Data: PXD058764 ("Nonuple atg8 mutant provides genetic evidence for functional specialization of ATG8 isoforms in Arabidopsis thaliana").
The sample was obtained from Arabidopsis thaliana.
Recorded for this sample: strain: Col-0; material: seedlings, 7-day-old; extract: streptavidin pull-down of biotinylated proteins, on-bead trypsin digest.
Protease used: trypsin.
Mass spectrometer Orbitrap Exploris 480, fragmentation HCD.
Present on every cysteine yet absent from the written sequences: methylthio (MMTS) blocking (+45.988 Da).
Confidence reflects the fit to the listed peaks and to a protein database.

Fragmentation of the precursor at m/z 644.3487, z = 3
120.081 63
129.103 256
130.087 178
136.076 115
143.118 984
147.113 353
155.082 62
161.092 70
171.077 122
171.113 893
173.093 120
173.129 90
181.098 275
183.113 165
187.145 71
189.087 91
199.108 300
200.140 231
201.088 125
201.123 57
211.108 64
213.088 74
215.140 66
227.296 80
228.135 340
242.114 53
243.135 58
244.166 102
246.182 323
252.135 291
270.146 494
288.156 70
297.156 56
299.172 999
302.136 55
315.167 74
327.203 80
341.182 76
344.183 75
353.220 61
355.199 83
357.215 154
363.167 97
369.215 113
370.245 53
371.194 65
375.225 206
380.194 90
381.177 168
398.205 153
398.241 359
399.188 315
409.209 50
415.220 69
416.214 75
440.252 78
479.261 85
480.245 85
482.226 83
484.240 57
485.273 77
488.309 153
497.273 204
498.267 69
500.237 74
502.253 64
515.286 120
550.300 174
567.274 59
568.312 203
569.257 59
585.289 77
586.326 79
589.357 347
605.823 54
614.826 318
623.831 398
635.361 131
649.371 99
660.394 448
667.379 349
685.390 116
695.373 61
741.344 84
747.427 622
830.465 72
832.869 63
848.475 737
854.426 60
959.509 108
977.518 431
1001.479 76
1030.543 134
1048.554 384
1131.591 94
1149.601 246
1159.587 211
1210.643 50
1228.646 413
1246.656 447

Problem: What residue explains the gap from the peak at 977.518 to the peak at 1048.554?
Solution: They sit 71.036 apart, and that matches alanine (A) (residue mass 71.037).

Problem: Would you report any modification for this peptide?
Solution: No, there is none to report.

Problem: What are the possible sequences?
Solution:
1) AVQVSTVPTAETSATIEVK (99%)

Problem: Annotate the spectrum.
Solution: 147.113 (y1), 246.182 (y2), 375.225 (y3), 488.309 (y4), 589.357 (y5), 660.394 (y6), 747.427 (y7), 848.475 (y8), 977.518 (y9), 1048.554 (y10), 1149.601 (y11), 1246.656 (y12), 623.831 (y12^2), 171.113 (b2), 299.172 (b3), 398.241 (b4), 485.273 (b5), 586.326 (b6), 685.390 (b7), 129.103 (y1-18), 130.087 (y1-17), 357.215 (y3-18), 830.465 (y8-18), 959.509 (y9-18), 1030.543 (y10-18), 1131.591 (y11-18), 1228.646 (y12-18), 614.826 (y12-18^2), 568.312 (b6-18), 667.379 (b7-18), 143.118 (a2), 370.245 (a4), 155.082 (internal TA-18), 161.092 (internal ST-28), 171.077 (internal ST-18), 173.093 (internal TA), 173.129 (internal TV-28), 181.098 (internal PT-18), 183.113 (internal TV-18), 187.145 (internal TI-28), 189.087 (internal ST), 199.108 (internal PT), 200.140 (internal VQ-28), 201.088 (internal AE), 201.123 (internal TV), 215.140 (internal TI), 228.135 (internal VQ), 243.135 (internal IE), 252.135 (internal PTA-18), 270.146 (internal PTA), 288.156 (internal VST), 297.156 (internal QVS-18), 302.136 (internal TAE), 315.167 (internal QVS), 327.203 (internal VQV), 344.183 (internal TIE), 369.215 (internal VPTA), 399.188 (internal PTAE), 415.220 (internal ATIE), 416.214 (internal QVST), 500.237 (internal PTAET)

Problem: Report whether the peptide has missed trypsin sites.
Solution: Count: 0.

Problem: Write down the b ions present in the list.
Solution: b2, b3, b4, b5, b6 and b7.